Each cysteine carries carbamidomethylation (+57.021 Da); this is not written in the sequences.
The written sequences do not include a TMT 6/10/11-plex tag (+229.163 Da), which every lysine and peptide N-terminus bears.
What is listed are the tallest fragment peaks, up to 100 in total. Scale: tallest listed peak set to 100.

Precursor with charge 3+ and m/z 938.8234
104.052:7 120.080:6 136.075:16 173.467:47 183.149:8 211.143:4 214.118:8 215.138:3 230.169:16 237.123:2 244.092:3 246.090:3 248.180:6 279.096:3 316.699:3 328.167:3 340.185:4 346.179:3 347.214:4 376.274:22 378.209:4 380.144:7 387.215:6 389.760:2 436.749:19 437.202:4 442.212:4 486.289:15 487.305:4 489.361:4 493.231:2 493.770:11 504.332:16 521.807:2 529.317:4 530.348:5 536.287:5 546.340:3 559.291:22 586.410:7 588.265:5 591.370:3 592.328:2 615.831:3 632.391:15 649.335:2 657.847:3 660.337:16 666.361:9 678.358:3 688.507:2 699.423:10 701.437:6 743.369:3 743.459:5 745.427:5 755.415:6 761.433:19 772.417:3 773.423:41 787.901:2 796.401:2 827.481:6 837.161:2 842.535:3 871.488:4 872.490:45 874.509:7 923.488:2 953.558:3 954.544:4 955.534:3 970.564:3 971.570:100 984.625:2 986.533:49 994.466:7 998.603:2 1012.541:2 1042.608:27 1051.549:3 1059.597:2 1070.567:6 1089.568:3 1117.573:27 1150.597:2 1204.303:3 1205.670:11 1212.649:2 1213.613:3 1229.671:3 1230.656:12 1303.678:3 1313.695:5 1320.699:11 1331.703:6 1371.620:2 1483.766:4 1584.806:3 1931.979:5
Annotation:
- 104.052: immonium M
- 136.075: immonium Y
- 183.149: PI-CO internal
- 211.143: PI internal
- 214.118: VN internal
- 215.138: TL internal
- 230.169: cleaved tag
- 246.090: NM internal
- 279.096: YD internal
- 316.699: y3++
- 328.167: MLT-H2O internal
- 340.185: PIE internal
- 346.179: MLT internal
- 376.274: y1
- 380.144: TYD internal
- 486.289: y6++
- 487.305: y2-NH3
- 493.231: LTYD internal
- 504.332: y2
- 521.807: y7++
- 559.291: b3
- 632.391: y3
- 660.337: b4
- 745.427: a5
- 755.415: b5-H2O
- 761.433: y4
- 773.423: b5
- 872.490: b6
- 874.509: y5
- 953.558: y6-H2O
- 954.544: y6-NH3
- 971.570: y6
- 986.533: b7
- 1042.608: y7
- 1117.573: b8
- 1205.670: y8
- 1212.649: b9-H2O
- 1230.656: b9
- 1303.678: y9-NH3
- 1313.695: b10-H2O
- 1320.699: y9
- 1331.703: b10
- 1483.766: y10
- 1584.806: y11
First choice: DVDTLVNMLTYDYAPIEQQK - confident
Chemical formula: C120[13C]8H202N26[15N]2O40S
Monoisotopic mass: 2813.4563 Da
Backbone bonds with an ion: 17 of 19
Source protein: Mannose-6-phosphate isomerase (CTHT_0040500, G0SA00)
Protein positions: 315-334
Organism: Chaetomium thermophilum

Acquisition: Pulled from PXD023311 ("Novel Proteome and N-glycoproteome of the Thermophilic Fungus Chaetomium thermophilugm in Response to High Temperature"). The sample was taken from Thermochaetoides thermophila. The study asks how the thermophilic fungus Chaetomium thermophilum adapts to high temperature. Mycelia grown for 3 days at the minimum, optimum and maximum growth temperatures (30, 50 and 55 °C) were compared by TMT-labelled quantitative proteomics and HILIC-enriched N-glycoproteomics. The protein sample was treated with trypsin for digestion. Acquisition details: instrument Q Exactive Plus, fragmentation HCD.